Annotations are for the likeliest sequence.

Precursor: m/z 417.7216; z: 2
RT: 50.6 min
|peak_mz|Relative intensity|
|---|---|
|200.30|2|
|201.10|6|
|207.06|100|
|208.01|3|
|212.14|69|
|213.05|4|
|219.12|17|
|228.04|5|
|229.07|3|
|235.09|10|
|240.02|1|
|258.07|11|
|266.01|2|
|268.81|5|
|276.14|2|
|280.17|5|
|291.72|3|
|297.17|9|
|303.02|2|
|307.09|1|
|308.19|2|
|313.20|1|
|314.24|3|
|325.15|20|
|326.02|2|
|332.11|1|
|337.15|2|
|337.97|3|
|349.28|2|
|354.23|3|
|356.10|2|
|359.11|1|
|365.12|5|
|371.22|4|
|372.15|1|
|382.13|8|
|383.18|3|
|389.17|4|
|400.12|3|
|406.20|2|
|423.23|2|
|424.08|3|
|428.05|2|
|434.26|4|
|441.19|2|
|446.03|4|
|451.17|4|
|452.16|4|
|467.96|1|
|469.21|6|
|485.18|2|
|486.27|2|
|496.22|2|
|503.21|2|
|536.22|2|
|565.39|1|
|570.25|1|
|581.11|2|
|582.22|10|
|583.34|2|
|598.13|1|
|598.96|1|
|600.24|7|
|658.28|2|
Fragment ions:
y2 +SL 219.12
y3 +G 276.14
y4 +I 389.17
y6 +PN 600.24
b2 +SF 235.09
y2-H2O 201.10
y3-H2O 258.07
y4-H2O 371.22
y6-H2O 582.22
b4-H2O 428.05
a2 207.06
y4-H2O iso1 372.15
Peptide: SFPNIGSL - 99%
Explained intensity: 44% | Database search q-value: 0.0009 | Protein's organism: Homo sapiens | Measured neutral mass: 833.429 Da

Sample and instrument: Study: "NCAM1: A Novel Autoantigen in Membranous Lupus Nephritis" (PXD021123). The sample comes from Homo sapiens. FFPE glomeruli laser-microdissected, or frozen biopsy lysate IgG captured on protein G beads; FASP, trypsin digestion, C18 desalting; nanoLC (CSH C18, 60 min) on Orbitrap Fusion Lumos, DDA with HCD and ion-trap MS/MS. Protease used: trypsin. Source instrument: Orbitrap Fusion Lumos. Low-resolution MS/MS; allow 0.5 m/z on fragment masses.